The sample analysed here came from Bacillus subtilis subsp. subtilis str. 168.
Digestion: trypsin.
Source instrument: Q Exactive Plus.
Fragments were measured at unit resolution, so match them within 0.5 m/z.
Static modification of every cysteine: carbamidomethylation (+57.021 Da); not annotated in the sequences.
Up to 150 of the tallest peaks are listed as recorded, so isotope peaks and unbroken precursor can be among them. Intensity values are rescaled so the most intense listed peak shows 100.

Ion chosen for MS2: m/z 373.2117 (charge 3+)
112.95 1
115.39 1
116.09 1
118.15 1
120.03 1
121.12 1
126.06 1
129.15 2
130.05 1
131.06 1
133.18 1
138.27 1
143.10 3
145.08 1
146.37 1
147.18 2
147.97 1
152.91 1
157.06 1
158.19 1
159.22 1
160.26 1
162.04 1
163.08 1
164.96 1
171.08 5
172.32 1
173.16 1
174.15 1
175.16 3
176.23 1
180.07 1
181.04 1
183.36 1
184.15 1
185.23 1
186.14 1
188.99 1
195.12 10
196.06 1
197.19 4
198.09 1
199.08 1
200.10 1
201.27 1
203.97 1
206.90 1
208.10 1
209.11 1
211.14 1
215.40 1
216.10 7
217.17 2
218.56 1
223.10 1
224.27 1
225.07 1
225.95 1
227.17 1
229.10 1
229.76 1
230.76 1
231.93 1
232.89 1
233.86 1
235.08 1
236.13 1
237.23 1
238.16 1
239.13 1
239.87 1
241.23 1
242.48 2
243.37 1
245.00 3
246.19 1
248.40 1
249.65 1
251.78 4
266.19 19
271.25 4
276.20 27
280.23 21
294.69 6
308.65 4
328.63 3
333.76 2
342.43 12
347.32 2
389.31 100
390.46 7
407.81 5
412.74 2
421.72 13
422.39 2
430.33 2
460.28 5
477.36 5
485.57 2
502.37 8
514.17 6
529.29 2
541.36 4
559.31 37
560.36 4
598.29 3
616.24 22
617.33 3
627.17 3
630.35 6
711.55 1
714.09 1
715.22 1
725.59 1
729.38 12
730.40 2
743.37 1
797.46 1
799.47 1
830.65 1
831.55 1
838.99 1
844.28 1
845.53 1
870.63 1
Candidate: SKDEVGILTR, probability 99%
Molecular formula: C47H84N14O17; Monoisotopic mass: 1116.6139 Da; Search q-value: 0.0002; Measured neutral mass: 1116.613 Da
Peak identities:
mz,ion
175.16,y1
276.20,y2
389.31,y3
195.12,y3^2+
502.37,y4
251.78,y4^2+
216.10,b2
460.28,b4
616.24,b6
308.65,b6^2+
729.38,b7
421.72,b8^2+
598.29,b6-H2O
280.23,y5^2+ or b5^2+
559.31,b5 or y5
390.46,y3 iso1
617.33,b6 iso1
730.40,b7 iso1